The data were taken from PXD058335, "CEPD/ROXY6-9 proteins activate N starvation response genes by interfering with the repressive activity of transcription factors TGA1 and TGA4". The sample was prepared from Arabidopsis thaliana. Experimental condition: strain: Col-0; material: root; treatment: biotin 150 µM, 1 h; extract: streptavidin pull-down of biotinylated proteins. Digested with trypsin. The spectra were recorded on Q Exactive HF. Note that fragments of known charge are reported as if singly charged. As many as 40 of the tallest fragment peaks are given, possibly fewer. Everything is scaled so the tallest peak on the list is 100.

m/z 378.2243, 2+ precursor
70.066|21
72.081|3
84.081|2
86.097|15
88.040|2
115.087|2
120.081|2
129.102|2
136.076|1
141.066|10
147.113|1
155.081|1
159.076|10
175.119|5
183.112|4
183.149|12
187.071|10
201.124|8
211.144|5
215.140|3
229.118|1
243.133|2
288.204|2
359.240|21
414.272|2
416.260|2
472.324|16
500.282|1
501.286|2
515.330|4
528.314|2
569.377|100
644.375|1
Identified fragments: 175.119 y1+ +R; 288.204 y2+ +L; 359.240 y3+ +A; 472.324 y4+ +L; 569.377 y5+ +P; 187.071 b2+ +AD; 159.076 a2+; 183.149 internal PL-CO; 211.144 internal PL; 70.066 imm. P; 86.097 imm. L/I; 88.040 imm. D
Assignment: ADPLALR
Conf.: very strong, 99%
Not ruled out: nothing close
PTMs: none
Calculated mass: 754.4337 Da
Error: +0.4 ppm
Matched intensity: 79%
Stretches of unproven order: A1-D2